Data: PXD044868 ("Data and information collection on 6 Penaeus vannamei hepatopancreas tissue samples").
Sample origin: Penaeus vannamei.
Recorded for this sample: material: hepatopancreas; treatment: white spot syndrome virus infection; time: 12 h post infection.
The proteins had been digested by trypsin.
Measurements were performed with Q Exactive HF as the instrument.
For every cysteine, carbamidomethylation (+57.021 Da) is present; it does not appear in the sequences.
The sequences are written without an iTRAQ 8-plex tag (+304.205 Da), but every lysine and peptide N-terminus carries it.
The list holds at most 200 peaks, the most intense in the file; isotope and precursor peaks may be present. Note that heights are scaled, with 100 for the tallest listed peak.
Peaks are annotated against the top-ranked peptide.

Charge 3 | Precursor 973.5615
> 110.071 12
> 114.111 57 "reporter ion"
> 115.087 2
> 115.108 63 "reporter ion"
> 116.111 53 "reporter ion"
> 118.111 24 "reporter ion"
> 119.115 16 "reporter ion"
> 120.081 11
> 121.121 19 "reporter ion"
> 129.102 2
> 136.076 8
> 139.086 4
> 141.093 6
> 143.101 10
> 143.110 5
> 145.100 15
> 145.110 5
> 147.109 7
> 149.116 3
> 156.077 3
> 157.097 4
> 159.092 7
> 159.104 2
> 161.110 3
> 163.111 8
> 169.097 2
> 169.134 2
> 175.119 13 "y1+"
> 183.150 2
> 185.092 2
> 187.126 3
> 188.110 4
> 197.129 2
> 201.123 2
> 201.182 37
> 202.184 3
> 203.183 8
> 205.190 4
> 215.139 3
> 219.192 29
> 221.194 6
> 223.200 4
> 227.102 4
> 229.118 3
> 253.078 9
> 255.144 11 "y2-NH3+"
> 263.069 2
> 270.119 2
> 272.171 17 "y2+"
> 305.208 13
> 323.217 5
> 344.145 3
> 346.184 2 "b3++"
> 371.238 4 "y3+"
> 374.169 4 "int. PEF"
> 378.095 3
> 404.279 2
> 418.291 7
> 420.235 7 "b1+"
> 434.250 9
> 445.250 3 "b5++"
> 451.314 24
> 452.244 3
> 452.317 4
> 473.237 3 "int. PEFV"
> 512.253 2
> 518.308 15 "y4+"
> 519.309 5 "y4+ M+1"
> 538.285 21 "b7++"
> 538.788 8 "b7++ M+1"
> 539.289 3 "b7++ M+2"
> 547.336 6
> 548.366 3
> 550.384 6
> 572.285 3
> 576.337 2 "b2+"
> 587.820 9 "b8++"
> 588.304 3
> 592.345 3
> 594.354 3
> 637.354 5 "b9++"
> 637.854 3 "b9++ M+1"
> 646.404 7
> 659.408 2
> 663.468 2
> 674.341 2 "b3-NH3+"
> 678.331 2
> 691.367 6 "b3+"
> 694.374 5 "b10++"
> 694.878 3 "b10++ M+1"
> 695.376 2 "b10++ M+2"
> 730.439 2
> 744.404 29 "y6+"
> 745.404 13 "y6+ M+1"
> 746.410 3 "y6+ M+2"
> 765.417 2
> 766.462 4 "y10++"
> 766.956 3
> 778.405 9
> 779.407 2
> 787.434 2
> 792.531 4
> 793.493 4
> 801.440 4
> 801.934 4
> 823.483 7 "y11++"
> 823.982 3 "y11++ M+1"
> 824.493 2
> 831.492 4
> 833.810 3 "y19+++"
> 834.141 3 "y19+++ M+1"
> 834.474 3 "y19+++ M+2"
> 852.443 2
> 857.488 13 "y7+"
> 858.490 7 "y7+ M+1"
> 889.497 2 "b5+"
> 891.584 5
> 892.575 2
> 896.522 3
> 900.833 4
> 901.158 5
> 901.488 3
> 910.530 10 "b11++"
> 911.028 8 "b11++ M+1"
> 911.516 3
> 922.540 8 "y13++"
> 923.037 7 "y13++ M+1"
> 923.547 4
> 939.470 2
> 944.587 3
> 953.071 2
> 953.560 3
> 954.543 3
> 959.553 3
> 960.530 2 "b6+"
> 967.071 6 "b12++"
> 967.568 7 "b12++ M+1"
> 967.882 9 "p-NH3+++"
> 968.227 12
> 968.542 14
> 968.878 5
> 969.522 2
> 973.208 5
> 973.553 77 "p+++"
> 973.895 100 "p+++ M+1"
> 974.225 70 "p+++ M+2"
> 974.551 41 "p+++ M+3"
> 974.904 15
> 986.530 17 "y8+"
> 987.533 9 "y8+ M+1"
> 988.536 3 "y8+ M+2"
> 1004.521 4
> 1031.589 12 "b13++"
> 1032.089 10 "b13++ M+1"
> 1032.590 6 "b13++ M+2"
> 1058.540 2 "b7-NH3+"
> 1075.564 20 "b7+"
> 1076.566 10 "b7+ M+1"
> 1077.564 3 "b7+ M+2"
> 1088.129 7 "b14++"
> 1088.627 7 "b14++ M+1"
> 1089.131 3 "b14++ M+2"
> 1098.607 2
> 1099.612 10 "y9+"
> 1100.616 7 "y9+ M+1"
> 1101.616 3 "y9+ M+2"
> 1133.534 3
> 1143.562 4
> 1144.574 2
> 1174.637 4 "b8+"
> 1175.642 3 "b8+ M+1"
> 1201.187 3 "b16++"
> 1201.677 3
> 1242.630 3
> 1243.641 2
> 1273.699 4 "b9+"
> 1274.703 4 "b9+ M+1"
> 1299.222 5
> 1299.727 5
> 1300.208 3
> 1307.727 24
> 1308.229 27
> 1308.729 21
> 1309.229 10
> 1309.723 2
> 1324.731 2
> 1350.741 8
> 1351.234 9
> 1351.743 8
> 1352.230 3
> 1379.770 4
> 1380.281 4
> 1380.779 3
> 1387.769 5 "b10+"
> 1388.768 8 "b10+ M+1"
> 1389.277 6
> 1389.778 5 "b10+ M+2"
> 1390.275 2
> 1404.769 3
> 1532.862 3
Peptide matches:
* DRDVVADVVNKIEIPEFVPR [99%]
Mods: only the fixed ones | Calculated mass: 2917.6487 Da | Precursor error: +4.8 ppm | Explained intensity: 59% | Cleavages seen: 17 of 19 | Protein: E1 ubiquitin-activating enzyme (C7M84_022108, A0A423U7J2)
Likely also present: M(+15.99)IEASSFGVLDANSANVVELVK [z=3] - y1+ 451.31 | y2+ 550.38 | y3+ 663.47 | b5+ 852.44 | y5+ 891.58 | b6+ 939.47 | b8+ 1143.56 | b9+ 1242.63